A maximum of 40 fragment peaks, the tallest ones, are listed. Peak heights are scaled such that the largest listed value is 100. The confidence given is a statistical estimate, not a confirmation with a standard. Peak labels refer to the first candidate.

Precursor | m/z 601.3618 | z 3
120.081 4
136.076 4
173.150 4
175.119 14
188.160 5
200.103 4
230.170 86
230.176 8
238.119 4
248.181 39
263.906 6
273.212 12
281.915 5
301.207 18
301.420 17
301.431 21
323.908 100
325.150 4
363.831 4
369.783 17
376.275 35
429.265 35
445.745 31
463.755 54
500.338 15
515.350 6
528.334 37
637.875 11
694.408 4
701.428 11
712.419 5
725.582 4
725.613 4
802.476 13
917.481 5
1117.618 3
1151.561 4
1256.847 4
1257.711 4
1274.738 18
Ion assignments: 230.170 [cleaved tag]; 273.212 [a(1)]; 301.207 [b(1)]; 376.275 [y(1)]; 429.265 [b(3)]; 500.338 [a(4)]; 515.350 [y(2)-NH3]; 528.334 [b(4)]; 637.875 [y(9)++]; 694.408 [b(6)-H2O]; 701.428 [y(3)-NH3]; 712.419 [b(6)]; 802.476 [y(4)-NH3]; 1257.711 [y(9)-NH3]; 1274.738 [y(9)]
ID: (+229.16)-AAGVPSASITWRK(+229.16)
Reliability: highly likely
Chemical formula: C76[13C]8H138N20[15N]2O21
Calculated monoisotopic mass: 1801.0616 Da
Error: +1.1 ppm
Intensity explained: 45%
Bond coverage: 5 of 12
Protein: Basement membrane-specific heparan sulfate proteoglycan core protein (Hspg2, Q05793)
Location: 1978-1990
Species: Mus musculus
Neutral mass: 1801.064 Da
Residues whose order the peaks leave open: A2-G3, P5-S6, A7-R12

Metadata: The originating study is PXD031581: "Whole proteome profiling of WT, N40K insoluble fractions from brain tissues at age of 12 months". The biological material was derived from Mus musculus. Sample details: run type: fraction series; material: hippocampus; time: 12 months of age; extract: RIPA-insoluble fraction (8 M urea, 2% SDS); tmt mix: wild type and N40K transgenic; fraction: 25. Protease: trypsin. Mass spectrometer Q Exactive HF, fragmentation HCD.